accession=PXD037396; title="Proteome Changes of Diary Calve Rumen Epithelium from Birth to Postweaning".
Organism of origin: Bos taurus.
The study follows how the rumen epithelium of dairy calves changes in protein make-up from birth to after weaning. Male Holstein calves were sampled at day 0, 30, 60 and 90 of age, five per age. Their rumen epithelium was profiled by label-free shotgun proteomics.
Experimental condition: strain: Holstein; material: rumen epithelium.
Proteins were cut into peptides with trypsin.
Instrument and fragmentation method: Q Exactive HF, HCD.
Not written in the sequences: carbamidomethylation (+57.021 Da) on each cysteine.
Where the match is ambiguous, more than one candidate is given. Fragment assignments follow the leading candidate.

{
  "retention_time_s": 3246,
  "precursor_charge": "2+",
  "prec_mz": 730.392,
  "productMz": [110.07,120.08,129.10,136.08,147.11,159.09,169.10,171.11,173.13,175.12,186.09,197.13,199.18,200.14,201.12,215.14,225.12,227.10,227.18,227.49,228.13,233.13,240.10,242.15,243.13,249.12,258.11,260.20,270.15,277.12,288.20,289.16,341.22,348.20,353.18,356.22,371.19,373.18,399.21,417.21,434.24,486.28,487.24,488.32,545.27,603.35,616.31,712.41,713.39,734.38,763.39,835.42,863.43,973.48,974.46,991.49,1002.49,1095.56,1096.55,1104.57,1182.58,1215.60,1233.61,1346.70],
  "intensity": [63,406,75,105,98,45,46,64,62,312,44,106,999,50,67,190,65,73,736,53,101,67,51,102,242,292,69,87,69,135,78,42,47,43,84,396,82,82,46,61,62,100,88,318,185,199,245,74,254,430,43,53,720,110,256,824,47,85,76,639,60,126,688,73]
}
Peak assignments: 175.12 (y(1)) | 288.20 (y(2)) | 488.32 (y(4)) | 603.35 (y(5)) | 734.38 (y(6)) | 863.43 (y(7)) | 991.49 (y(8)) | 1104.57 (y(9)) | 1233.61 (y(10)) | 1346.70 (y(11)) | 227.18 (b(2)) | 356.22 (b(3)) | 973.48 (y(8)-H2O) | 974.46 (y(8)-NH3) | 487.24 (y(8)-H2O++) | 1215.60 (y(10)-H2O) | 199.18 (a(2)) | 173.13 (int(SL-CO)) | 201.12 (int(SL)) | 215.14 (int(LE-CO)) | 225.12 (int(LE-H2O)) | 240.10 (int(QE-H2O)) | 242.15 (int(LQ)) | 243.13 (int(LE)) | 258.11 (int(QE)) | 353.18 (int(ELQ-H2O)) | 371.19 (int(ELQ))
Best match: LLELQEMDSLLR - confident, 99%
Theoretical neutral mass: 1458.7752 Da | Bonds covered: 10 of 11 | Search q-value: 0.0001 | Protein match: Integrin beta (ITGB4, E1B864) | Position in protein: 1062-1073 | Protein's organism: Bos taurus | Measured neutral mass: 1458.769 Da | Residues whose order the peaks leave open: S9-L10